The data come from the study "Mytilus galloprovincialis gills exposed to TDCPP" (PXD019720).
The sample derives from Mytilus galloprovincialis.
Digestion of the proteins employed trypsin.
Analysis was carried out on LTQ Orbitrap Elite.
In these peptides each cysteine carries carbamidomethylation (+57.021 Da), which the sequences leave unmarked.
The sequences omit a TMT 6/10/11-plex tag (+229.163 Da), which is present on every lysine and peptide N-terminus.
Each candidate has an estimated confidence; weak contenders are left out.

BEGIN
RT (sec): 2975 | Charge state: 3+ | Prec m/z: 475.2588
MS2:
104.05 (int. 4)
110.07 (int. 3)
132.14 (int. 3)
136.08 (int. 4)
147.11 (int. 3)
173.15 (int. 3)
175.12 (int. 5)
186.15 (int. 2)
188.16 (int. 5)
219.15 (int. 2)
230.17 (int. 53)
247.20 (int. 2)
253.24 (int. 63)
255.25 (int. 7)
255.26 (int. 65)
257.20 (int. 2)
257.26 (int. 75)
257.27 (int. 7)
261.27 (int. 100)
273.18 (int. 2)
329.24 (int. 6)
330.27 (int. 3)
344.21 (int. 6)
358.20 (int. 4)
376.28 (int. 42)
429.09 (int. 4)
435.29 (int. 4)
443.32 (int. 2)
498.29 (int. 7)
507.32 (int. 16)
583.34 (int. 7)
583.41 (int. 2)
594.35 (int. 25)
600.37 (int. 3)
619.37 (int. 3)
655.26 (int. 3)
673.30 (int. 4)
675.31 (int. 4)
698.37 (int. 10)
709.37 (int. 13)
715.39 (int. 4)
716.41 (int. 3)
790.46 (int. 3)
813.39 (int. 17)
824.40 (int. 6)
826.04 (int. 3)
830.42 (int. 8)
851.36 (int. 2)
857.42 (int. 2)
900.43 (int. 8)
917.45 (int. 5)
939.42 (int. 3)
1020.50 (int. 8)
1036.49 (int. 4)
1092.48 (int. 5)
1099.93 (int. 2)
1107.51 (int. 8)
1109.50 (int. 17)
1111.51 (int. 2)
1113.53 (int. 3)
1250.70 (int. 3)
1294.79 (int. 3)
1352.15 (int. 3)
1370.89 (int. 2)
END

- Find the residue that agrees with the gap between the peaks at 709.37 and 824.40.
  Spacing 115.03 -> aspartate (D), residue mass 115.03.

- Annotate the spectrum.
  - y1, 376.28
- y2, 507.32
- y3, 594.35
- y4, 709.37
- y5, 824.40
- y6, 939.42
- b1, 329.24
- b3, 600.37
- b4, 715.39
- b4++, 358.20
- b5, 830.42
- b6, 917.45
- b3-NH3, 583.34
- b4-NH3, 698.37
- b5-NH3, 813.39
- b6-NH3, 900.43
- Imm-M, 104.05
- tag ion, 230.17

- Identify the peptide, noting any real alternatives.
  VRDDDSMK
Confidence: 0.99

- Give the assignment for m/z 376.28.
  The ion y1 gives the peak at m/z 376.28; it corresponds to the last residue (K), charge 1+.

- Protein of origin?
  CD80-like immunoglobulin C2-set domain-containing protein (MGAL_10B046992, A0A8B6GVE1), residues 237 to 244.